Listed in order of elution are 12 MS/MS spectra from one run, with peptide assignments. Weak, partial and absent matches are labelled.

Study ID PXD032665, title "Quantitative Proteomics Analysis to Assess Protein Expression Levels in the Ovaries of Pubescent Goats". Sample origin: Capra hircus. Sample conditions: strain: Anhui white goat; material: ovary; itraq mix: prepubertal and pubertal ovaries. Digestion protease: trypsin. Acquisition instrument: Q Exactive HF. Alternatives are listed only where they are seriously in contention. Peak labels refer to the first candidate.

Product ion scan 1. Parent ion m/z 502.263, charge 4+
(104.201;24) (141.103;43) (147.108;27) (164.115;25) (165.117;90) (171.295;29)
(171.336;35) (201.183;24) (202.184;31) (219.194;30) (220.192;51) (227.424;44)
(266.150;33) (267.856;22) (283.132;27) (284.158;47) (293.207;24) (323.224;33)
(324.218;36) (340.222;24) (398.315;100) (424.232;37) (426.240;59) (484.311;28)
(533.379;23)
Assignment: none found
Precursor neutral mass: 2005.023 Da

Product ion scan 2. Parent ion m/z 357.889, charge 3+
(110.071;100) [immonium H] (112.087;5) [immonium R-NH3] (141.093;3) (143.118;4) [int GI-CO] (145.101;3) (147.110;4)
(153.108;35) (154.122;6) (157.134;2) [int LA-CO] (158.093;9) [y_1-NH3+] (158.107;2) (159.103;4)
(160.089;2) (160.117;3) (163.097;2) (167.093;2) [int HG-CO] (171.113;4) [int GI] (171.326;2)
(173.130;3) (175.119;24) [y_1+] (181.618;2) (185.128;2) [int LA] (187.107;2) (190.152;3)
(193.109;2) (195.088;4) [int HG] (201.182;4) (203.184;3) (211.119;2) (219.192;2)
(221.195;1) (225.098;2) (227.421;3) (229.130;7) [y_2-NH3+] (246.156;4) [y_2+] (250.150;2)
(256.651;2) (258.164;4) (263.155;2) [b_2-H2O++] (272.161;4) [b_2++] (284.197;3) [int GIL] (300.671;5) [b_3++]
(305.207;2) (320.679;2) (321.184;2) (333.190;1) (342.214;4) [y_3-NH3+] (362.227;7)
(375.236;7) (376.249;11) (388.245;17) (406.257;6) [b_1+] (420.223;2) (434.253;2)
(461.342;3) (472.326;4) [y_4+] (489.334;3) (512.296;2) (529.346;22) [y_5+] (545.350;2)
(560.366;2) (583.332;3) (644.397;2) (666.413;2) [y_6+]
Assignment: (itraq8)-THGILAR (toss-up)
Precursor neutral mass: 1070.645 Da

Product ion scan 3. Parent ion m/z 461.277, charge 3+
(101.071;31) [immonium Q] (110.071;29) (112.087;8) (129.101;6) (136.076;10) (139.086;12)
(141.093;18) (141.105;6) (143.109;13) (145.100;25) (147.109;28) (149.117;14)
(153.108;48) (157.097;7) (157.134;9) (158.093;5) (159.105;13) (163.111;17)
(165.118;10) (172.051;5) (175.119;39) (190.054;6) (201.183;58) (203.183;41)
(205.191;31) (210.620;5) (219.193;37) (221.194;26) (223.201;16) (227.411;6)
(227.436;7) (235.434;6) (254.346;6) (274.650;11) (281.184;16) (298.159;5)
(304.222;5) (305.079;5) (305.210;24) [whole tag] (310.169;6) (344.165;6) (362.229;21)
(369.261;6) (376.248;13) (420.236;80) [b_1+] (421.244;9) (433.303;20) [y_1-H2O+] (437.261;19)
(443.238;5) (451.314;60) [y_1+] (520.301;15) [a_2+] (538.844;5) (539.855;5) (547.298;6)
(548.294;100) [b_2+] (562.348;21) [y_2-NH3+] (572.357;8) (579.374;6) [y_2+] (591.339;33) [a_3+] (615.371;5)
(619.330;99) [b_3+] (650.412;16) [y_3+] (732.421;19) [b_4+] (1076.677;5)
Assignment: (itraq8)-DQALAQK(itraq8) (very likely)
Calculated mass: 1380.8186 Da; Matched intensity: 42%; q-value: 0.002; Precursor neutral mass: 1380.809 Da

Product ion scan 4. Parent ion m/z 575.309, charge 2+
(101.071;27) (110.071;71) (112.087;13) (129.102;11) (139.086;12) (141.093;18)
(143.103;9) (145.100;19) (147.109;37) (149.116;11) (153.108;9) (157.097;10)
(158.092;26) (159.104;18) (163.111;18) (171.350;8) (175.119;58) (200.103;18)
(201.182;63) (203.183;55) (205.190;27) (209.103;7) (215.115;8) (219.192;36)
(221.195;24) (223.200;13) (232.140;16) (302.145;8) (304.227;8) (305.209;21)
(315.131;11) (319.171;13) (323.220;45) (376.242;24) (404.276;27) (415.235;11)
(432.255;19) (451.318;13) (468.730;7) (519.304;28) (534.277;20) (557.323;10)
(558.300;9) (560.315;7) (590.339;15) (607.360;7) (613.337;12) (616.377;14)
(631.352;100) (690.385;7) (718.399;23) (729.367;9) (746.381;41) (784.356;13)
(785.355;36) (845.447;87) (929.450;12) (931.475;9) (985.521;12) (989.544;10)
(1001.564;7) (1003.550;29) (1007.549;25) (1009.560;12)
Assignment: no peptide assigned
Precursor neutral mass: 1148.603 Da
Several fragments fit a peptide of similar m/z: (itraq8)-VDAQLSGR, 2+, precursor 575.33. Ions: 175.119 -> y_1+, 232.140 -> y_2+, 319.171 -> y_3+, 432.255 -> y_4+, 560.315 -> y_5+, 631.352 -> y_6+, 718.399 -> b_4+, 746.381 -> y_7+

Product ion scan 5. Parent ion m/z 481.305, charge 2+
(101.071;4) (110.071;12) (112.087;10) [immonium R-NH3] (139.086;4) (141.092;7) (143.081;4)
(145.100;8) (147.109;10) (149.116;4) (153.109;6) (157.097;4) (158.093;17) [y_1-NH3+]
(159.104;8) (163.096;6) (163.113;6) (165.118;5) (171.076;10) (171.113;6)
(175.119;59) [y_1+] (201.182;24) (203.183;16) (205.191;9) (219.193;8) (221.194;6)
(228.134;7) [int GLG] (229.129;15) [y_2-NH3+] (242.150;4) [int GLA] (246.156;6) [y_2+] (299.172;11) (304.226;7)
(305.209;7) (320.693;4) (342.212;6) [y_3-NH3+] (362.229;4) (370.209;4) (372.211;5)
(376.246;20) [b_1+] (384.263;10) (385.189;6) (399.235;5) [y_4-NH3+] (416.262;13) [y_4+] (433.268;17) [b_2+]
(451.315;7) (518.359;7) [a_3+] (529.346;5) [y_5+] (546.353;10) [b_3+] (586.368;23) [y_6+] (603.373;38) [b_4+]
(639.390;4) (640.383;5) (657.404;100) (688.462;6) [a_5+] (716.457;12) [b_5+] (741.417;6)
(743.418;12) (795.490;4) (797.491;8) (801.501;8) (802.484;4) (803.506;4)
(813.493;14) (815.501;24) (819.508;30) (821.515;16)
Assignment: (itraq8)-AGLGLAR (very likely)
Calculated mass: 960.6023 Da; Matched intensity: 37%; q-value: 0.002; Taxon: Capra hircus; Precursor neutral mass: 960.595 Da

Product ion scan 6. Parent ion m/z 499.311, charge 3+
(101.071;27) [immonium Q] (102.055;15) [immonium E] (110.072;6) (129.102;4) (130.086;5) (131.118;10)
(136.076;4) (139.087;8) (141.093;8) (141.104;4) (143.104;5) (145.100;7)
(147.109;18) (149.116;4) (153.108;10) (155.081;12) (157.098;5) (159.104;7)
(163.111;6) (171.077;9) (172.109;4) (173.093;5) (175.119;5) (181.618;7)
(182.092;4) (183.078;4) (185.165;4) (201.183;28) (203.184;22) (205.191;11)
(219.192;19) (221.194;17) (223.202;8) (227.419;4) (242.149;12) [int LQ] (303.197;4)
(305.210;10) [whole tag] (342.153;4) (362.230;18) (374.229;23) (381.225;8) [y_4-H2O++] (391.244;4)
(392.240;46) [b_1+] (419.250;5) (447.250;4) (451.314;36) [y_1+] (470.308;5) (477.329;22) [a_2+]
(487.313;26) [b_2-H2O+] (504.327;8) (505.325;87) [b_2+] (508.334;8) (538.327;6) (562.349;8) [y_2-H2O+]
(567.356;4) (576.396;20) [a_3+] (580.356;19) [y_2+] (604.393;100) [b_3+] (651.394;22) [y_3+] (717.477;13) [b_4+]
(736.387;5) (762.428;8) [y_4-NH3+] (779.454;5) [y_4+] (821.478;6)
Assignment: (itraq8)-SLVLQAEK(itraq8) (near certain)
Calculated mass: 1494.9231 Da; Matched intensity: 56%; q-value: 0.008; Precursor neutral mass: 1494.911 Da

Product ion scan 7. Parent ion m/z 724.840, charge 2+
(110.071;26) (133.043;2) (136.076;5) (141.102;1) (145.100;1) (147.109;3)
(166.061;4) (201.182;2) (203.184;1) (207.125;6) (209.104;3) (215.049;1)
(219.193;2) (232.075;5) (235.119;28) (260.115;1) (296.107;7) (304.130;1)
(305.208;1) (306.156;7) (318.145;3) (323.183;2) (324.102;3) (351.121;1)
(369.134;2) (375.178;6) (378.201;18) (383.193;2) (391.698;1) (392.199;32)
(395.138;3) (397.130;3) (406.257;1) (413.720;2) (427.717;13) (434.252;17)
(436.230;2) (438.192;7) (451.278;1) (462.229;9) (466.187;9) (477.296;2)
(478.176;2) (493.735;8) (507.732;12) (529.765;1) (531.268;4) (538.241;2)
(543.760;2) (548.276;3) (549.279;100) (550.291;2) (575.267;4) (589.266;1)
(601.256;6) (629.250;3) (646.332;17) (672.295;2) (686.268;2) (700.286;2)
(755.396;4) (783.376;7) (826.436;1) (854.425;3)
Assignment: unassigned
Precursor neutral mass: 1447.665 Da

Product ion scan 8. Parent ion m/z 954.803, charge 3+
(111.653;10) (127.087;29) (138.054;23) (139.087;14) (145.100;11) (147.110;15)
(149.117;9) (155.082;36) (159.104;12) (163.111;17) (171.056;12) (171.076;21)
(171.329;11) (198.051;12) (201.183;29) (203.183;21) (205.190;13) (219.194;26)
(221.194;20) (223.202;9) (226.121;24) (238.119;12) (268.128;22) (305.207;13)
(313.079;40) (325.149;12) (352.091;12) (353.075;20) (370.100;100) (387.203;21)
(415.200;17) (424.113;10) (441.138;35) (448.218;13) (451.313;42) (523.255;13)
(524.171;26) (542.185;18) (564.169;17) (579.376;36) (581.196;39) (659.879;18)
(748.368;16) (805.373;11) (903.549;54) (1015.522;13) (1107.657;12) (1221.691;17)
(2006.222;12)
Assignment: unknown
Precursor neutral mass: 2861.387 Da

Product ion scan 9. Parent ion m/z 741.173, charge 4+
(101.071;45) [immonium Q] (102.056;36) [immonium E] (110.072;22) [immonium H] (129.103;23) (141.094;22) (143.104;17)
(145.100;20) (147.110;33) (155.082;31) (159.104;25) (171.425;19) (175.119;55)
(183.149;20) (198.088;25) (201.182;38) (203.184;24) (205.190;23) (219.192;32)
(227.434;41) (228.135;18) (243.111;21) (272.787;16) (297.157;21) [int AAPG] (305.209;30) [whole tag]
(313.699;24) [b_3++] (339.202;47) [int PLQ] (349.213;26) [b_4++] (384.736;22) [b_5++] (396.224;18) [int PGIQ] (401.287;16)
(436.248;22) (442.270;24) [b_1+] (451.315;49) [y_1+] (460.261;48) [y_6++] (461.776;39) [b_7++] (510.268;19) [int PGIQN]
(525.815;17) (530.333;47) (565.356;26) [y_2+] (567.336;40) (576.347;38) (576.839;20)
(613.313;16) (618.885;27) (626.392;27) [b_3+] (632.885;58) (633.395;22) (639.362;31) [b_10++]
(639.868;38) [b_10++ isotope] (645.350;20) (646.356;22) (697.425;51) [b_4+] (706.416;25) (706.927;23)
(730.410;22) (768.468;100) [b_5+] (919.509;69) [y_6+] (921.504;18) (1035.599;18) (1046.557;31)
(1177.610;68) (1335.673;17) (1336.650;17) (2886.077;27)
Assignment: (itraq8)-HALAAPGIQNPLQVQSIPGAENK(itraq8) (very likely)
Calculated mass: 2960.6657 Da; Matched intensity: 42%; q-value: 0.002; Precursor neutral mass: 2960.663 Da

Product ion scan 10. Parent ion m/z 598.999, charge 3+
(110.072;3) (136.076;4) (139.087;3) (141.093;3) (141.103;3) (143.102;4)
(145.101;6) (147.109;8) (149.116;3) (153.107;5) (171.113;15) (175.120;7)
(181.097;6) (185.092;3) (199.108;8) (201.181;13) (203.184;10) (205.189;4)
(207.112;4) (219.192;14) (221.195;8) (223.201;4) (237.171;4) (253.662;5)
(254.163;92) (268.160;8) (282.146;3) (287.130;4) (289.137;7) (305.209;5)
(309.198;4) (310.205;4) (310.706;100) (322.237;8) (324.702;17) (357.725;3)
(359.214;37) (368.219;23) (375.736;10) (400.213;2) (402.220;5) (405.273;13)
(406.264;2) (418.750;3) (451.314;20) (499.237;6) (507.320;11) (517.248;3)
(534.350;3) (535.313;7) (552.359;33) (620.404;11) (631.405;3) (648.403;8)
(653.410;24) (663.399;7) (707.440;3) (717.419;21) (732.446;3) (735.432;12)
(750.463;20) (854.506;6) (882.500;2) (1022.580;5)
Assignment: unidentified
Precursor neutral mass: 1793.975 Da

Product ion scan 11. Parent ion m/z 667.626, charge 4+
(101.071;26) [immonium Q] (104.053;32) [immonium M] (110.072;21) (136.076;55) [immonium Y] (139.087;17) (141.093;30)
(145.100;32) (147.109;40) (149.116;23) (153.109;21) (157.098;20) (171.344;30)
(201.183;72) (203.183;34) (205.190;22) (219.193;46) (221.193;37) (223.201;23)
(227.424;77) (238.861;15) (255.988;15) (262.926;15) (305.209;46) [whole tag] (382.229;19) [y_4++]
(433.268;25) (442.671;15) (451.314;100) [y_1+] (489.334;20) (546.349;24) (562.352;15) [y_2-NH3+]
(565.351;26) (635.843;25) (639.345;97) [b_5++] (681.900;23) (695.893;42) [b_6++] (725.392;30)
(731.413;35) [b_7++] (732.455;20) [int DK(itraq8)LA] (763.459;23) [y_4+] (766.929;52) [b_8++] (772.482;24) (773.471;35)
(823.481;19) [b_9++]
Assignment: (itraq8)-FYDDK(itraq8)LAALMQPSQK(itraq8) (very likely)
Calculated mass: 2666.4870 Da; Matched intensity: 41%; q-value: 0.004; Precursor neutral mass: 2666.475 Da

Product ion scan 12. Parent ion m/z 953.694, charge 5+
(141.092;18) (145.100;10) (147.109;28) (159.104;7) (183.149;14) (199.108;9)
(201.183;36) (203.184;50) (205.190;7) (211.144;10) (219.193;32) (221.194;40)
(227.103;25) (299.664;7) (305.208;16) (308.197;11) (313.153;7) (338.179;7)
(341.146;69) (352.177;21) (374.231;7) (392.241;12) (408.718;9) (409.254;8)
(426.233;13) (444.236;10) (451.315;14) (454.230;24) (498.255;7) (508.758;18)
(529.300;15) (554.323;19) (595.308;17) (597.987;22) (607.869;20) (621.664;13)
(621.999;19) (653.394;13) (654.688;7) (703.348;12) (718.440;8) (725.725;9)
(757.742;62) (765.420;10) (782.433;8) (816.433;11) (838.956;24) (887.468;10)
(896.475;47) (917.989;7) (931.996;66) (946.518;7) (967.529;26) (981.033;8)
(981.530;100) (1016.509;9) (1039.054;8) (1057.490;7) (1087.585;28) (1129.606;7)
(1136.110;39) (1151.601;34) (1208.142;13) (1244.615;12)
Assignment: none found
Precursor neutral mass: 4763.434 Da